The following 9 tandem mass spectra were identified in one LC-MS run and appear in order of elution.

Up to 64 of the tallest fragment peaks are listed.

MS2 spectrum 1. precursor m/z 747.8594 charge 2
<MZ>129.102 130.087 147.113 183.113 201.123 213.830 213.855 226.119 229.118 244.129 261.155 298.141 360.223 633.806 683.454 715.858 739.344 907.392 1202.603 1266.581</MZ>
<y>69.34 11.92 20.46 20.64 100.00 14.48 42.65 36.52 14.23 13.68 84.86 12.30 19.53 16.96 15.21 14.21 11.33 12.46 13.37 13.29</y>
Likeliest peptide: EVSSNDM[Oxidation]KEVVNK
P(correct): 90%
Protein: Small ribosomal subunit protein eS1 (DPMN_115966, A0A9D4KNV9) | Residues whose order the peaks leave open: E1-V2, S3-K8, E9-V10
Peaks accounted for: 147.113 = y1 +K | 261.155 = y2 +N | 360.223 = y3 +V | 1266.581 = y11 | 633.806 = y11^2 | 229.118 = b2 +EV | 907.392 = b8 | 129.102 = y1-H2O | 130.087 = y1-NH3 | 244.129 = y2-NH3 | 1202.603 = y11-CH4SO | 298.141 = b3-H2O | 201.123 = a2 | 715.858 = parent-CH4SO^2 | 739.344 = parent-NH3^2

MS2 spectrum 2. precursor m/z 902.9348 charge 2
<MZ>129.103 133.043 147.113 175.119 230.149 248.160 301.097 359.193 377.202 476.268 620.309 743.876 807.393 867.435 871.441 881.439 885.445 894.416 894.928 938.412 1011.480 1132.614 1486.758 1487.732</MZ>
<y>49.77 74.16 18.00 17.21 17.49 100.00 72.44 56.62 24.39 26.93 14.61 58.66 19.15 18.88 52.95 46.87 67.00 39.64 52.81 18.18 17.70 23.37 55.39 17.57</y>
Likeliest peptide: ASC[Carbamidomethyl]PDAAHKDYIVETK
P(correct): 90%
Protein: Protein DD3-3 (DPMN_035789, A0A9D4MAC3) | Residues whose order the peaks leave open: A1-C3, P4-A7, H8-K9, D10-I12
Peaks accounted for: 147.113 = y1 +K | 248.160 = y2 +T | 377.202 = y3 +E | 476.268 = y4 +V | 867.435 = y7 +DYI | 1132.614 = y9 +HK | 1486.758 = y13 | 743.876 = y13^2 | 938.412 = b9 | 129.103 = y1-H2O | 230.149 = y2-H2O | 359.193 = y3-H2O | 301.097 = b3-H2O | 894.416 = parent-NH3^2 | 620.309 = internal-PDAAHK | 133.043 = Imm-C(cam)

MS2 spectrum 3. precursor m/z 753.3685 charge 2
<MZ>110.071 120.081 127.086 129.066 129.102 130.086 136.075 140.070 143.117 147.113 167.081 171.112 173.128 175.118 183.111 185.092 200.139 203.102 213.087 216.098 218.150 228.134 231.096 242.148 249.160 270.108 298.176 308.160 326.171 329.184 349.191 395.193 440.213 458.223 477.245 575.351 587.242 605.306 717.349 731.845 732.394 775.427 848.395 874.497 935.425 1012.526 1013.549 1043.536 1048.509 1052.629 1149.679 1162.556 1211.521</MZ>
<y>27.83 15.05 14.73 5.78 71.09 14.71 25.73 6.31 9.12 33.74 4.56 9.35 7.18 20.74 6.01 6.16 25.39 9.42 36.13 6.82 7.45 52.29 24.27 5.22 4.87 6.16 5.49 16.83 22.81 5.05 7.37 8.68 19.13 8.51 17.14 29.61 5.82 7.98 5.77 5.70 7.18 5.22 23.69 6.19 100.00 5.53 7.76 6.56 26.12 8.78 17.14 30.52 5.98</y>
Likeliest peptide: ETINISNEQQMAK
P(correct): 99%
Protein: F-actin-capping protein subunit alpha (DPMN_121042, A0A9D4GM09) | Residues whose order the peaks leave open: E1-T2, N7-E8
Peaks accounted for: 147.113 = y1 +K | 218.150 = y2 +A | 349.191 = y3 +M | 477.245 = y4 +Q | 605.306 = y5 +Q | 848.395 = y7 +NE | 935.425 = y8 +S | 1048.509 = y9 +I | 1162.556 = y10 +N | 231.096 = b2 +ET | 458.223 = b4 +IN | 129.102 = y1-H2O | 130.086 = y1-NH3 | 200.139 = y2-H2O | 213.087 = b2-H2O | 326.171 = b3-H2O | 440.213 = b4-H2O | 203.102 = a2 | 228.134 = internal-IN | 329.184 = internal-TIN

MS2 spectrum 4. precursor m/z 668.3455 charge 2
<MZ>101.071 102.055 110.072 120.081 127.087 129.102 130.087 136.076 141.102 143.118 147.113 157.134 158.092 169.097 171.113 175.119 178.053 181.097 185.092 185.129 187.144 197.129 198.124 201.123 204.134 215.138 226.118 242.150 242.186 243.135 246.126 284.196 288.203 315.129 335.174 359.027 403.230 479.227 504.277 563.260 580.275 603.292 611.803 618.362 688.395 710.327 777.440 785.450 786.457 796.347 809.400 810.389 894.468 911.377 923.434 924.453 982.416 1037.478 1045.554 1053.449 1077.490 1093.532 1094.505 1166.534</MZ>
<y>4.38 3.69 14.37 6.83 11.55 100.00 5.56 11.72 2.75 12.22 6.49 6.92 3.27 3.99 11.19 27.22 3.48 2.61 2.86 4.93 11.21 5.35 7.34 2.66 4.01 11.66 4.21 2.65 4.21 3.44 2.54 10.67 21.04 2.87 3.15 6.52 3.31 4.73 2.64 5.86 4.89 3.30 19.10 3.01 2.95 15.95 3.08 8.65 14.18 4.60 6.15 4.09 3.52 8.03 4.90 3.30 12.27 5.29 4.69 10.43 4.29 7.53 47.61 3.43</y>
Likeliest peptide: IKGNNVFC[Carbamidomethyl]LDR
P(correct): 99%
Residues whose order the peaks leave open: L9-D10
Peaks accounted for: 175.119 = y1 +R | 403.230 = y3 +LD | 563.260 = y4 +C[Carbamidomethyl] | 710.327 = y5 +F | 809.400 = y6 +V | 923.434 = y7 +N | 1037.478 = y8 +N | 1094.505 = y9 +G | 611.803 = y10^2 +K | 242.186 = b2 +IK | 158.092 = y1-NH3 | 603.292 = y10-NH3^2 | 120.081 = Imm-F

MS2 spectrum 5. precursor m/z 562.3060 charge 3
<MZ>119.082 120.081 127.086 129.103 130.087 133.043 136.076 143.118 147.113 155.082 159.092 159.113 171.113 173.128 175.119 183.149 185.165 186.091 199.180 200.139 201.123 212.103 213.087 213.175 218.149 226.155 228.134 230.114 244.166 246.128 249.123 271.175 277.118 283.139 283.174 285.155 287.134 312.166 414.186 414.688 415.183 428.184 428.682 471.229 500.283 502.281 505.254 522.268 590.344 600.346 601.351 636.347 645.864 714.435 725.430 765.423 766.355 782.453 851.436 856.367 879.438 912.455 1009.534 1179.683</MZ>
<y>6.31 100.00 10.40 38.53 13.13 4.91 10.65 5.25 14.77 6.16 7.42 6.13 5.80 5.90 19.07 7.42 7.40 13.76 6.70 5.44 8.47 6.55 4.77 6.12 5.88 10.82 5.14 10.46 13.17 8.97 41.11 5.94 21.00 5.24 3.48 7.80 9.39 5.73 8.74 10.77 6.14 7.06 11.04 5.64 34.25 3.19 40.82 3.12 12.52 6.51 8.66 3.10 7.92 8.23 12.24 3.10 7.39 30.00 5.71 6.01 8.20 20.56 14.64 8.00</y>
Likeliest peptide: FETQGLNIGPKPANAK
P(correct): 90%
Protein: FYN-binding protein (DPMN_083797, A0A9D3YDM2) | Residues whose order the peaks leave open: F1-E2, T3-Q4, G5-I8, P10-K11, P12-N14
Peaks accounted for: 147.113 = y1 +K | 218.149 = y2 +A | 500.283 = y5 +PAN | 725.430 = y7 +PK | 782.453 = y8 +G | 1179.683 = y12 | 590.344 = y12^2 | 277.118 = b2 +FE | 129.103 = y1-H2O | 130.087 = y1-NH3 | 200.139 = y2-H2O | 201.123 = y2-NH3 | 765.423 = y8-NH3 | 645.864 = y13-NH3^2 | 249.123 = a2 | 127.086 = internal-GP-CO | 143.118 = internal-GL-CO | 155.082 = internal-GP | 171.113 = internal-GL | 212.103 = internal-TQ-H2O | 226.155 = internal-PK | 228.134 = internal-LN | 230.114 = internal-TQ | 283.139 = internal-PAN | 283.174 = internal-GPK | 285.155 = internal-GLN | 287.134 = internal-TQG | 120.081 = Imm-F

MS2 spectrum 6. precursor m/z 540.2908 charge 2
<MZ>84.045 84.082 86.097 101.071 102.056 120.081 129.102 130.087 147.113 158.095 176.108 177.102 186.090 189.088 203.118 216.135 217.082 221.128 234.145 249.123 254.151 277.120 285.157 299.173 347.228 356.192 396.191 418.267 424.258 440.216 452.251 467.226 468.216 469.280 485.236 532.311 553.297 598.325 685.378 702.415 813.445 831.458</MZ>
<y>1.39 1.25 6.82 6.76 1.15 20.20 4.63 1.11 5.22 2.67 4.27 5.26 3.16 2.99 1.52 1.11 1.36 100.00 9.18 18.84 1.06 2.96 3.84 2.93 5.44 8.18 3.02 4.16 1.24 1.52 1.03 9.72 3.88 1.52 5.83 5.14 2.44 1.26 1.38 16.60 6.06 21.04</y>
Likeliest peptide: TFEGLNAISK
P(correct): 99%
Protein: Actin-related protein 3 (DPMN_061012, A0A9D4C722) | Residues whose order the peaks leave open: T1-F2, G4-L5
Peaks accounted for: 147.113 = y1 +K | 234.145 = y2 +S | 347.228 = y3 +I | 418.267 = y4 +A | 532.311 = y5 +N | 702.415 = y7 +GL | 831.458 = y8 +E | 249.123 = b2 +TF | 129.102 = y1-H2O | 130.087 = y1-NH3 | 216.135 = y2-H2O | 813.445 = y8-H2O | 221.128 = a2 | 277.120 = internal-FE | 285.157 = internal-GLN | 299.173 = internal-LNA | 356.192 = internal-GLNA | 84.045 = Imm-E-H2O | 84.082 = Imm-K-NH3 | 86.097 = Imm-L/I | 102.056 = Imm-E | 120.081 = Imm-F

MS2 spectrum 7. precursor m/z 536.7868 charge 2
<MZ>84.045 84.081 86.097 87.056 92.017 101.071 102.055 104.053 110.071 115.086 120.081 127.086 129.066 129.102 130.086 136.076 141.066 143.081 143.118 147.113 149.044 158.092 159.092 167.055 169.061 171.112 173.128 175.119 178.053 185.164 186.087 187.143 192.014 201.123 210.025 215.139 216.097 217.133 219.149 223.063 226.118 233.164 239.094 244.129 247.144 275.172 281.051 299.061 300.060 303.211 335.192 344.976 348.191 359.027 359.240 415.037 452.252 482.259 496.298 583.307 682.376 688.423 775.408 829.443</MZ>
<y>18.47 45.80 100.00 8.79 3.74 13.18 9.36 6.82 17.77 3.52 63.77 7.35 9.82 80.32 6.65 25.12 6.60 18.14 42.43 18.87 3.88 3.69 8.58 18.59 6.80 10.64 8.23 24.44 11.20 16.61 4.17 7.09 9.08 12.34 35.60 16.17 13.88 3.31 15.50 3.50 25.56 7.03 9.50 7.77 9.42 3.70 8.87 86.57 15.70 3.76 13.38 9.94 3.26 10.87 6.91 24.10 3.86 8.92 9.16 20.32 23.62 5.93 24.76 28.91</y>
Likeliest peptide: GSVFVTFSTK
P(correct): 99%
Protein: Uncharacterized protein (DPMN_185310, A0A9D4DK61) | Residues whose order the peaks leave open: G1-V3, S8-T9
Peaks accounted for: 147.113 = y1 +K | 335.192 = y3 +ST | 482.259 = y4 +F | 583.307 = y5 +T | 682.376 = y6 +V | 829.443 = y7 +F | 244.129 = b3 +GSV | 129.102 = y1-H2O | 130.086 = y1-NH3 | 226.118 = b3-H2O | 84.081 = Imm-K-NH3 | 120.081 = Imm-F

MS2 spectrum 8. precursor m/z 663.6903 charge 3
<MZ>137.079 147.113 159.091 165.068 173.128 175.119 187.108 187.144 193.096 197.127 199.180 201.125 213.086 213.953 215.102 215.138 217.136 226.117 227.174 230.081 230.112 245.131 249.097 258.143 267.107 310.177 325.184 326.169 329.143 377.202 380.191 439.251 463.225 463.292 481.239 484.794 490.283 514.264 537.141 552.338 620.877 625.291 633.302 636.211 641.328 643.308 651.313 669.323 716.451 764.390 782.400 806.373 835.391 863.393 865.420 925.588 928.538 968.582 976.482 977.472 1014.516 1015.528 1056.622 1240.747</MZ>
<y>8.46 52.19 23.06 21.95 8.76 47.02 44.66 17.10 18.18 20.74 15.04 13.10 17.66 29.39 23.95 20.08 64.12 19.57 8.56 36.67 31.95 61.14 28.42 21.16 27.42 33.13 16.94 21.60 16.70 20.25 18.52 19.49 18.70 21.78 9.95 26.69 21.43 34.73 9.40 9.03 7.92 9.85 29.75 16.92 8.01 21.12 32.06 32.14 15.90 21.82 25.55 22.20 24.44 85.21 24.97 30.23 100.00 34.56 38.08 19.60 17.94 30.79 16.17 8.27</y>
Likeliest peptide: M[Oxidation]C[Carbamidomethyl]NDVIALKPDLIITEK
P(correct): 90%
Residues whose order the peaks leave open: M1-D4, A7-L8, P10-D11, T15-E16
Peaks accounted for: 147.113 = y1 +K | 377.202 = y3 +TE | 490.283 = y4 +I | 716.451 = y6 +LI | 928.538 = y8 +PD | 1056.622 = y9 +K | 1240.747 = y11 +AL | 620.877 = y11^2 | 537.141 = b4 | 636.211 = b5 +V | 258.143 = y2-H2O

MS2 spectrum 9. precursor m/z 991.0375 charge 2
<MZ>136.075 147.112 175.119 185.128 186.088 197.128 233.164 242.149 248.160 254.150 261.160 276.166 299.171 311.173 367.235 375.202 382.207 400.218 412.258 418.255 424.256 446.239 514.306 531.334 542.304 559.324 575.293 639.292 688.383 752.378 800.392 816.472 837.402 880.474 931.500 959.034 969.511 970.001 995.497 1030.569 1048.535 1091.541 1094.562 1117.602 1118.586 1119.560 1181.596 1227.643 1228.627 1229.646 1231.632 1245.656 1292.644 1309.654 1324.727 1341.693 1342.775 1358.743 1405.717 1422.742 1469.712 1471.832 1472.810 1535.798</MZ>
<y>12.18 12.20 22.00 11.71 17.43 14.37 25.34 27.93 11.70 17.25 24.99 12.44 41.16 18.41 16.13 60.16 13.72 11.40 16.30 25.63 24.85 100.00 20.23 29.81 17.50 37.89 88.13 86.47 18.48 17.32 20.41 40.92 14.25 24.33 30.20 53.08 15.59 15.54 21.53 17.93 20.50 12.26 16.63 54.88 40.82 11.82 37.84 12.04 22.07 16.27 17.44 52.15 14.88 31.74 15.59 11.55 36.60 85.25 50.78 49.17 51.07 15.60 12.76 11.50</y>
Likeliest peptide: FLNAILQSVDKIPYGM[Oxidation]R
P(correct): 99%
Protein: Ras GTPase-activating-like protein IQGAP1 (DPMN_106592, A0A9D4K591) | Residues whose order the peaks leave open: F1-L2, P13-M16
Peaks accounted for: 175.119 = y1 +R | 639.292 = y5 | 752.378 = y6 +I | 880.474 = y7 +K | 995.497 = y8 +D | 1094.562 = y9 +V | 1181.596 = y10 +S | 1309.654 = y11 +Q | 1422.742 = y12 +L | 261.160 = b2 +FL | 375.202 = b3 +N | 446.239 = b4 +A | 559.324 = b5 +I | 1342.775 = b12 | 575.293 = y5-CH4SO | 688.383 = y6-CH4SO | 816.472 = y7-CH4SO | 931.500 = y8-CH4SO | 1030.569 = y9-CH4SO | 1117.602 = y10-CH4SO | 1245.656 = y11-CH4SO | 1292.644 = y11-NH3 | 1358.743 = y12-CH4SO | 1405.717 = y12-NH3 | 1471.832 = y13-CH4SO | 542.304 = b5-NH3 | 233.164 = a2 | 959.034 = parent-CH4SO^2 | 299.171 = internal-LNA | 412.258 = internal-LNAI | 136.075 = Imm-Y

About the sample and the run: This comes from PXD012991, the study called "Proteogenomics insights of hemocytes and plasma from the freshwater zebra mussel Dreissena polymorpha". Derived from Dreissena polymorpha. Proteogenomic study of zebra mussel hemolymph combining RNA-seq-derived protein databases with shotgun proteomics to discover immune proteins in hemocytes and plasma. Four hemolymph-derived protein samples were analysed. Proteins run briefly into SDS-PAGE, excised as a single band, trypsin digested; peptides analysed by LC-MS/MS on a Q Exactive HF. Enzyme used for proteolysis: trypsin.